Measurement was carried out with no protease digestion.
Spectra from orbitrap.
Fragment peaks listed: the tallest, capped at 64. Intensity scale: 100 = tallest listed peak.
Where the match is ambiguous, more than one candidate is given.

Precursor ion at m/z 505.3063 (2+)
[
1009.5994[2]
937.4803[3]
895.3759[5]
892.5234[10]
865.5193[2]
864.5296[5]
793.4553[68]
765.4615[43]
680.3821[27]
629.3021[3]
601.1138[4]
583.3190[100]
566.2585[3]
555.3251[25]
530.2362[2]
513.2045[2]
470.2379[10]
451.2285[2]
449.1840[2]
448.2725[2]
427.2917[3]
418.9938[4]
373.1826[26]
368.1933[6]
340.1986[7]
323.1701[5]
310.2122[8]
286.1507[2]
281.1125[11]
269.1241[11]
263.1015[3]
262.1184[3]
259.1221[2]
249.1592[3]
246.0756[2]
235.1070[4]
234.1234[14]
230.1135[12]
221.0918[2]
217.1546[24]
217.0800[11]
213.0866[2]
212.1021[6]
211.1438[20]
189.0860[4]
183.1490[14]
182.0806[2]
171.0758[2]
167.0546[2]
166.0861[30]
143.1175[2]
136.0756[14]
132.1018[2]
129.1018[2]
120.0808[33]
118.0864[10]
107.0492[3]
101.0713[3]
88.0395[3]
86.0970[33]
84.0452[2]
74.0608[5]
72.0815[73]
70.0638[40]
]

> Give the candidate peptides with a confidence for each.
RTDPIPIVV - 0.99

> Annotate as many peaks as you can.
70.0638 = Imm-P, 72.0815 = Imm-V, 74.0608 = Imm-T, 86.0970 = Imm-L/I, 88.0395 = Imm-D, 118.0864 = y1, 183.1490 = int(PI-CO), 189.0860 = int(TD-CO), 211.1438 = int(PI), 213.0866 = int(DP), 217.0800 = int(TD), 217.1546 = y2, 310.2122 = int(PIV), 373.1826 = b3, 427.2917 = y4, 470.2379 = b4, 555.3251 = a5, 583.3190 = b5, 765.4615 = a7, 793.4553 = b7, 864.5296 = a8, 892.5234 = b8, 1009.5994 = parent

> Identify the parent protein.
G patch domain-containing protein 8 (GPATCH8, Q9UKJ3), residues 66 to 74.

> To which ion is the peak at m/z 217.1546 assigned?
For m/z 217.1546, the assignment is y2: the last 2 residues (VV), charge 1+.

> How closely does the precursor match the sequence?
The calculated m/z is 505.3057, so the error is +1.3 ppm.